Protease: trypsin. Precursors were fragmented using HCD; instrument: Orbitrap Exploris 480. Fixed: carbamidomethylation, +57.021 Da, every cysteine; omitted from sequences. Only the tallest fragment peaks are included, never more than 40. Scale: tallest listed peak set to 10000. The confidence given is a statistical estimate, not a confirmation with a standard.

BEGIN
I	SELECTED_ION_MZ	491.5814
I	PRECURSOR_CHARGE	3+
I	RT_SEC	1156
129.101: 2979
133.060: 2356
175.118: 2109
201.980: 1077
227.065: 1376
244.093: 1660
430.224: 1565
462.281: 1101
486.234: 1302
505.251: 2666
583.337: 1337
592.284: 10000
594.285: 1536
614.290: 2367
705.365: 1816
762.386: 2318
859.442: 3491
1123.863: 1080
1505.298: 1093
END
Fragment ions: 175.118 (y1), 505.251 (y4), 592.284 (y5), 705.365 (y6), 762.386 (y7), 859.442 (y8), 430.224 (y8(2+)), 244.093 (b2), 486.234 (b4), 614.290 (b5), 227.065 (b2-NH3)
Rank 1: DQNKQPGLSGCLR
Confidence: 0.99
Elemental formula: C59H101N21O21S
Monoisotopic mass: 1471.7202 Da
Precursor error: +1.5 ppm
Share of listed intensity explained: 71%
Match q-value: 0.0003
Order taken from the database: D1-Q2, N3-K4, G10-L12